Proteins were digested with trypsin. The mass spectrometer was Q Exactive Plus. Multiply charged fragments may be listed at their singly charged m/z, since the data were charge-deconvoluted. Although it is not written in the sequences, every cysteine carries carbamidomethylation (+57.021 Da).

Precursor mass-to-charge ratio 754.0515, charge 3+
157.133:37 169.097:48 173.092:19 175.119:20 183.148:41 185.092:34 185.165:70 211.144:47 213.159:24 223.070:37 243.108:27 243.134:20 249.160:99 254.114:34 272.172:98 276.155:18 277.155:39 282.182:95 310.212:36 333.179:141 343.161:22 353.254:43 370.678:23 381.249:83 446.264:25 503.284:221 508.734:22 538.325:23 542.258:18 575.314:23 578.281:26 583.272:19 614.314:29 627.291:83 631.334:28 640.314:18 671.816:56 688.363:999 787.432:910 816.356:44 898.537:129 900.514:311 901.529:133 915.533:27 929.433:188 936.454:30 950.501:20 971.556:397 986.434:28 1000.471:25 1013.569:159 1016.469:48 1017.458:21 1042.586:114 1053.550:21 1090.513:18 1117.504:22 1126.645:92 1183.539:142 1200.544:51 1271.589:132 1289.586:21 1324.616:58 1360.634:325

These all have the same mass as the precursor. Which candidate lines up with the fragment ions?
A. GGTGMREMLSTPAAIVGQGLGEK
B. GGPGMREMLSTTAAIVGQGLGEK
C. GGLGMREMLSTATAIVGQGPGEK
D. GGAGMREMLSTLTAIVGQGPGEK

The answer is B. Matched fragment ions of the b and y series: 12 for A, 18 for B, 2 for C and 3 for D.

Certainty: 0.99
Explained peaks: {"173.09": "int. TA", "185.17": "int. IV-CO", "213.16": "int. IV", "243.11": "int. GQG", "276.16": "y2", "333.18": "y3", "343.16": "b7^2+", "446.26": "y4", "503.28": "y5", "508.73": "b10^2+", "614.31": "y6-NH3", "631.33": "y6", "671.82": "b14-H2O^2+", "688.36": "y7", "787.43": "y8", "816.36": "b8", "900.51": "y9", "929.43": "b9", "971.56": "y10", "1016.47": "b10", "1042.59": "y11", "1117.50": "b11", "1200.54": "b12-H2O", "1271.59": "b13-H2O", "1289.59": "b13", "1360.63": "b14"}